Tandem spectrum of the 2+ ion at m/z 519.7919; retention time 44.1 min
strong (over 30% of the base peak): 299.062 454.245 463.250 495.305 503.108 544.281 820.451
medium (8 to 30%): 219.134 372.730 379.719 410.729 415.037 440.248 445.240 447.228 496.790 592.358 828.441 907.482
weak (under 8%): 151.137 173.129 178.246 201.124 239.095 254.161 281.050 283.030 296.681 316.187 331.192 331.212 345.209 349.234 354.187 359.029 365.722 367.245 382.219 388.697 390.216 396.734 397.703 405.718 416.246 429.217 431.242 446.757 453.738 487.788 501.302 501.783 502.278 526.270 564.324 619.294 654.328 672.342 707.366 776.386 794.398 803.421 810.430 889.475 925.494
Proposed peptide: LPRQPPMSL
How sure: secure, 99%
Other possibilities: none in contention
Modified residues: none
Molecular formula: C46H79N13O12S
Theoretical neutral mass: 1037.5692 Da
Precursor error: +0.1 ppm
Explained intensity: 59%
Cleavages seen: 8 of 8
Order not fixed by the main ion series: none
Fragment matches:
y2-H2O 201.12
y2 219.13
int PR 254.16
b5^2 296.68
b6^2 345.21
b3-H2O 349.23
b3 367.25
int PRQ 382.22
y7-H2O^2 405.72
b7^2 410.73
y4-H2O 429.22
b8-H2O^2 445.24
y4 447.23
b8^2 454.25
y8^2 463.25
b4 495.31
y5-H2O 526.27
y5 544.28
b5 592.36
y6-H2O 654.33
y6 672.34
int PRQPPM 707.37
b7-NH3 803.42
y7-H2O 810.43
b7 820.45
y7 828.44
b8-H2O 889.48
b8 907.48
y8 925.49

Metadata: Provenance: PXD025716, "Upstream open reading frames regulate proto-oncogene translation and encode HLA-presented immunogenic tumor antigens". This one is from Homo sapiens. Sample conditions: material: CD34-enriched hematopoietic progenitor cells from mobilized blood; clinical group: benign (no hematological malignancy); extract: HLA class I peptides (W6/32 immunoaffinity); method: nano-LC-MS/MS, Orbitrap Fusion Lumos, CID, positive. The samples were not digested with a protease. Fragment ions were generated by CID.